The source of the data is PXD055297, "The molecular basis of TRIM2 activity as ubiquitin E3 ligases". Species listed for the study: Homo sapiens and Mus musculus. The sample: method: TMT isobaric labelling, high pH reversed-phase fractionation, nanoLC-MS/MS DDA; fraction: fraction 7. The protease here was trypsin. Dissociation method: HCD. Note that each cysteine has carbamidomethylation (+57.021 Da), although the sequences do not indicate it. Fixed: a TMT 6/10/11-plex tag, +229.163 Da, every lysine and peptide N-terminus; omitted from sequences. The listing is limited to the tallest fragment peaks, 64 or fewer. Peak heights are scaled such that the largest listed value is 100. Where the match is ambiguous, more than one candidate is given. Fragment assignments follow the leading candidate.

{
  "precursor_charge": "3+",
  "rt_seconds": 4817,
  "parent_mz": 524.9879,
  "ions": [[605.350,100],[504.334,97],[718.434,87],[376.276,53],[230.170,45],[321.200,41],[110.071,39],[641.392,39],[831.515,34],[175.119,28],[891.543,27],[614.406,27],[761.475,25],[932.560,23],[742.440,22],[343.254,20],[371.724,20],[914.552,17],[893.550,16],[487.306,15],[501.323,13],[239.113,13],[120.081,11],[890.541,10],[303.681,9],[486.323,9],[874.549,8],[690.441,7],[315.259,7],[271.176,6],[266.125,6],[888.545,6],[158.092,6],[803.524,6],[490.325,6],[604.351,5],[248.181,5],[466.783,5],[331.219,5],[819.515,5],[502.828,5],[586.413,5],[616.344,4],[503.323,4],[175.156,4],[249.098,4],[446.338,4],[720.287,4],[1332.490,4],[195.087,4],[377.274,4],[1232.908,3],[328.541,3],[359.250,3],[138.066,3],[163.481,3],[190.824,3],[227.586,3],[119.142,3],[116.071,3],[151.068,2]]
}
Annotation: 376.276 y_1, 504.334 y_2, 641.392 y_3, 321.200 y_3^2, 742.440 y_4, 371.724 y_4^2, 343.254 b_1, 490.325 b_2, 605.350 b_3, 718.434 b_4, 831.515 b_5, 932.560 b_6, 359.250 y_1-NH3, 486.323 y_2-H2O, 487.306 y_2-NH3, 914.552 b_6-H2O, 315.259 a_1, 690.441 a_4, 803.524 a_5, 239.113 TH internal, 266.125 HQ internal, 110.071 Imm-H, 120.081 Imm-F, 230.170 intact tag
Ranking:
1. IFDLITHQK [confident]
Modifications: only the fixed ones | Elemental formula: C68[13C]8H123N15[15N]2O18 | Calculated mass: 1571.9441 Da | Precursor mass error: -1.4 ppm | Matched intensity: 72% | Backbone bonds with an ion: 8 of 8 | Measured neutral mass: 1571.942 Da